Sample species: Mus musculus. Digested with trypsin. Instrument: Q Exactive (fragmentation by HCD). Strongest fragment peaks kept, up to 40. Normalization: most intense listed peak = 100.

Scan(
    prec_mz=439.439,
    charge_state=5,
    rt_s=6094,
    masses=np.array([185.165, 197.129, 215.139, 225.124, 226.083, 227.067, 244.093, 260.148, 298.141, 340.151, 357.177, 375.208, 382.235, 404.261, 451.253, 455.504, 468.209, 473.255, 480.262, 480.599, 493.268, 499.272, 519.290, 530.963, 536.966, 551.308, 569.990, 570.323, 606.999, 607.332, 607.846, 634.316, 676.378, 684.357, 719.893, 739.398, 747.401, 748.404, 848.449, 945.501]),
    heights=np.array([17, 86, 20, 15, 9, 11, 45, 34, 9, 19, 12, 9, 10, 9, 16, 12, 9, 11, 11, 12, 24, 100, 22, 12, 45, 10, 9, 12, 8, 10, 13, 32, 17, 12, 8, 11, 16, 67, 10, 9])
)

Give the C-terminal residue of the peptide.
Lysine (K)

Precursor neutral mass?
Evaluating 5 × (m/z − 1.00728) gives 2192.159 Da.

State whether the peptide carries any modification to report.
No modifications to list.

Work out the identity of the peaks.
215.139 -> a2; 225.124 -> b2-H2O; 244.093 -> DQ internal; 260.148 -> y4²⁺; 340.151 -> b3-H2O; 357.177 -> IDQ internal; 404.261 -> y3; 451.253 -> y11³⁺; 468.209 -> b4-H2O; 473.255 -> y8²⁺; 480.262 -> y12³⁺; 480.599 -> y12³⁺+i; 499.272 -> y13³⁺; 519.290 -> y4; 536.966 -> y14³⁺; 569.990 -> y15³⁺; 570.323 -> y15³⁺+i; 607.846 -> y10²⁺; 634.316 -> y5; 676.378 -> y11²⁺; 719.893 -> y12²⁺; 739.398 -> y13-H2O²⁺; 747.401 -> y6; 748.404 -> y13²⁺; 848.449 -> y7; 945.501 -> y8

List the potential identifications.
EIDQVIGSHRLPTLDDRTK
Estimated confidence: 99%
Competing matches: nothing close